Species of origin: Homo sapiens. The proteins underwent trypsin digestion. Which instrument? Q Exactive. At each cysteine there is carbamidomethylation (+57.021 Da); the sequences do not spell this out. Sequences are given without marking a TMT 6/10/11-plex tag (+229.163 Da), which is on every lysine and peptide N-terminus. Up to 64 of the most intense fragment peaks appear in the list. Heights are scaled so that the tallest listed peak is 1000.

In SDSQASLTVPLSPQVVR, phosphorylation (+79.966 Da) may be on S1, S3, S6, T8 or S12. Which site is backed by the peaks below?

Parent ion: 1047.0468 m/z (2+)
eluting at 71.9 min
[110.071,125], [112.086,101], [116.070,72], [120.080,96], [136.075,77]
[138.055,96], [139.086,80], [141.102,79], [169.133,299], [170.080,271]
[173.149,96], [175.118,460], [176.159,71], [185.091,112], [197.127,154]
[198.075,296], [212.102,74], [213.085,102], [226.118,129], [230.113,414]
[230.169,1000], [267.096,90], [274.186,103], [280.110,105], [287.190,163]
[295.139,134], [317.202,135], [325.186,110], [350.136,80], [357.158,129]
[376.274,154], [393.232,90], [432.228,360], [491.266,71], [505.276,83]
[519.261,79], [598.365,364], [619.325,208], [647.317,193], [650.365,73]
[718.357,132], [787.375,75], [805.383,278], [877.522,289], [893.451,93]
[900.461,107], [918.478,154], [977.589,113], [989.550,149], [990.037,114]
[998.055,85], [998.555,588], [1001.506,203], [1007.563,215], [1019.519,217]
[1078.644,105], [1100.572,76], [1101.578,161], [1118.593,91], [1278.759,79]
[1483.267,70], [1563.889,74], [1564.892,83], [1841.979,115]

It is S12, and not T8, that fits b8 at 1019.519 and b9 at 1118.593. The modification must be on S12, not on S6, to fit b6 at 805.383, b7 at 918.478 and b8 at 1019.519. The fragment evidence, b4 at 647.317, b6 at 805.383 and b8 at 1019.519, agrees with S12 but not with S3. The residue carrying it is S12: SDSQASLTVPLS(+79.97)PQVVR.

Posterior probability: 99%
What each peak is:
112.086 immonium R-17
175.118 y1
230.169 tag ion
274.186 y2
317.202 b1
325.186 internal-PQV
432.228 b2
491.266 a3
519.261 b3
598.365 y5
619.325 a4
647.317 b4
718.357 b5
787.375 b6-18
805.383 b6
877.522 y8-98
900.461 b7-18
918.478 b7
998.055 prec-98(2+)
1001.506 b8-18
1019.519 b8
1100.572 b9-18
1118.593 b9
1563.889 y15-98
1564.892 y15-98 M+1